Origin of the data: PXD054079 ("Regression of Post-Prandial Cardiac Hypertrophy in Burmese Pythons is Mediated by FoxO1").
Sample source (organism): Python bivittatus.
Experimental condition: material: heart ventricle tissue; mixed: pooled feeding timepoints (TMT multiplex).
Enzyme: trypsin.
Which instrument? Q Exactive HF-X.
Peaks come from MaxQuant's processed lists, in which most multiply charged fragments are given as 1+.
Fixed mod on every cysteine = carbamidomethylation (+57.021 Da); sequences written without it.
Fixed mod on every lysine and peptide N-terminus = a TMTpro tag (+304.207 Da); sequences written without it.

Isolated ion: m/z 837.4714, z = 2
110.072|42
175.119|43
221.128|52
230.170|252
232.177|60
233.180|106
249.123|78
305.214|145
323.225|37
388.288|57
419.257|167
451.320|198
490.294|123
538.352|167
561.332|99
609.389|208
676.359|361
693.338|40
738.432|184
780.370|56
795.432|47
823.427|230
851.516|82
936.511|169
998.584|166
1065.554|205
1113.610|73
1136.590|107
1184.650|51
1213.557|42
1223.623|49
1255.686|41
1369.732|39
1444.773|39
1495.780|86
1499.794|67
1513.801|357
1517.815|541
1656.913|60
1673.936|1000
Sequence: NAADFIQ[+0.9840]ASK
Probability: 99%
Mods: deamidation on Q7
Molecular formula: C62[13C]14H122N14[15N]4O23
Calculated monoisotopic mass: 1672.9281 Da
Precursor error: +0.1 ppm
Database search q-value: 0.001
Fragment ions:
451.320	y1 +K
538.352	y2 +S
609.389	y3 +A
738.432	y4 +Q[+0.9840]
851.516	y5 +I
998.584	y6 +F
1113.610	y7 +D
1184.650	y8 +A
1255.686	y9 +A
419.257	b1 +N
490.294	b2 +A
561.332	b3 +A
676.359	b4 +D
823.427	b5 +F
936.511	b6 +I
1065.554	b7 +Q[+0.9840]
1136.590	b8 +A
1223.623	b9 +S
795.432	a5
1673.936	prec
305.214	tag ion